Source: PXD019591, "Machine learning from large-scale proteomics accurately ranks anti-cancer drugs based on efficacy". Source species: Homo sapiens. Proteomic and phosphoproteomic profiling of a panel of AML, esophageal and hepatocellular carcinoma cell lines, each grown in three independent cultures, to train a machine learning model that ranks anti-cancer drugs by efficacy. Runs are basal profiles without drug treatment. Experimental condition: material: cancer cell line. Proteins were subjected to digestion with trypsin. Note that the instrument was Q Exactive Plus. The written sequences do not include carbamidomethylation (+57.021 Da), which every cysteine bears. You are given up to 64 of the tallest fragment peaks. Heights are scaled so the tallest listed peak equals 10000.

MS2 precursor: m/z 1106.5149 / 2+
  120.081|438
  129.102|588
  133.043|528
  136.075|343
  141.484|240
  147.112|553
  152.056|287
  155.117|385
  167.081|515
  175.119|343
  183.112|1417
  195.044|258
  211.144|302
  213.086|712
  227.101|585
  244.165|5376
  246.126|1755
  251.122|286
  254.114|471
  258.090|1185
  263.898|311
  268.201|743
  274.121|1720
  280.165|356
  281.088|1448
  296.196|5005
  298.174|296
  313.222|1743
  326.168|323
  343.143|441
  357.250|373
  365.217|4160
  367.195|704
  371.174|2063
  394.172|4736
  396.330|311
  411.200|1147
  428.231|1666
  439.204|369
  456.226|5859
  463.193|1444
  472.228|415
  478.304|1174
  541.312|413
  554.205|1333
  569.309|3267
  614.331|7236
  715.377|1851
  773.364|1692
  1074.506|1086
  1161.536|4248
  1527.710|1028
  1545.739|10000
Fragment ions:
y1-H2O 129.10
imm C(cam) 133.04
y1 147.11
b2-H3PO4 183.11
int. LP 211.14
y2 244.17
int. LC-CO 246.13
int. PC 258.09
int. LC 274.12
int. LPS-H2O 280.17
b2 281.09
b3-H3PO4 296.20
int. LPS 298.17
y3 357.25
int. CLP 371.17
b3 394.17
b4-H3PO4 456.23
b4 554.21
b5-H3PO4 569.31
y5 614.33
y6 715.38
y14++ 773.36
y9 1074.51
y10 1161.54
y14-H2O 1527.71
y14 1545.74
Match: S(ph)LLCLPSSISCAQTPCIPK
Confidence in the match: 0.99
Molecular formula: C90H155N24O32PS3
Monoisotopic mass: 2211.0139 Da
Matched intensity: 76%
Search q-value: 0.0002
Protein: Pro-interleukin-16 (IL16, Q14005)
Species: Homo sapiens
Measured neutral mass: 2211.015 Da
Residues whose order the peaks leave open: S1-L2, P6-I9, C11-Q13, P15-C16